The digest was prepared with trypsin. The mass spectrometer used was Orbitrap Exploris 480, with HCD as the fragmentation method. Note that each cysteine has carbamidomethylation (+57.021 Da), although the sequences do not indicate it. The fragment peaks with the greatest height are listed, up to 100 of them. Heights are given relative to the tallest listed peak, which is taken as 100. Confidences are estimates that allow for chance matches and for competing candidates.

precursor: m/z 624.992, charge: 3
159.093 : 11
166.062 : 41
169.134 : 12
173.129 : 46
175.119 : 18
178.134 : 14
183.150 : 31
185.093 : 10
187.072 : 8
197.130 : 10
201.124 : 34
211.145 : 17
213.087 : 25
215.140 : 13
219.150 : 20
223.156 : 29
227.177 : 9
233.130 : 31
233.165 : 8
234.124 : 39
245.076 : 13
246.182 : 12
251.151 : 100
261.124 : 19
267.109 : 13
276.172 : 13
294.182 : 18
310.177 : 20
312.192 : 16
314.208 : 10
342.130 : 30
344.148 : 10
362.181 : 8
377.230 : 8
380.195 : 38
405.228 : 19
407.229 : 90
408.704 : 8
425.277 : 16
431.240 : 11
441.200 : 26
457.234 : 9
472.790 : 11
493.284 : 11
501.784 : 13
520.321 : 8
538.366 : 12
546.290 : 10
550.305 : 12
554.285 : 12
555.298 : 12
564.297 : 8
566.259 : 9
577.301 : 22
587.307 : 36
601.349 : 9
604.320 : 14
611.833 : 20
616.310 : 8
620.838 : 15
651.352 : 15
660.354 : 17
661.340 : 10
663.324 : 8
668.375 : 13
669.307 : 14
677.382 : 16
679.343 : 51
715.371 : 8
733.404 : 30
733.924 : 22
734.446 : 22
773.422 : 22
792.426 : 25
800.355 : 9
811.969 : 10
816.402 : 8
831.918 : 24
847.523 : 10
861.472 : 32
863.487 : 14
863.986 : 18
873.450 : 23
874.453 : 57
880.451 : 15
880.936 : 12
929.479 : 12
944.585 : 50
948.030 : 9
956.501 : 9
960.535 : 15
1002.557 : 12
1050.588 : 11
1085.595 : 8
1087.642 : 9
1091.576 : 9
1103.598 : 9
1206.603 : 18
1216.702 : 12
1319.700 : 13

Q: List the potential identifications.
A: IPDEVIDMVKEETQVK
Match probability: 99%

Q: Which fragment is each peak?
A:
| m/z | ion |
|---|---|
| 587.307 | y5-NH3 |
| 861.472 | y7 |
| 183.150 | a2 |
| 831.918 | y14 2+ |
| 1206.603 | y10 |
| 660.354 | y11 2+ |
| 211.145 | b2 |
| 880.451 | y15 2+ |
| 651.352 | y11-H2O 2+ |
| 960.535 | y8 |
| 604.320 | y5 |
| 1319.700 | y11 |
| 554.285 | b5 |
| 246.182 | y2 |
| 431.240 | y7 2+ |
| 546.290 | y9 2+ |
| 1091.576 | y9 |
| 715.371 | y6-H2O |
Probable second peptide in the scan: LHELGELHPLTLLPYK, 3+, precursor 625.02. Ions: b2 251.151, y2 310.177, b3 380.195, y3 407.229, b5 550.305, b6 679.343, y6 734.446, b7 792.426, y8 944.585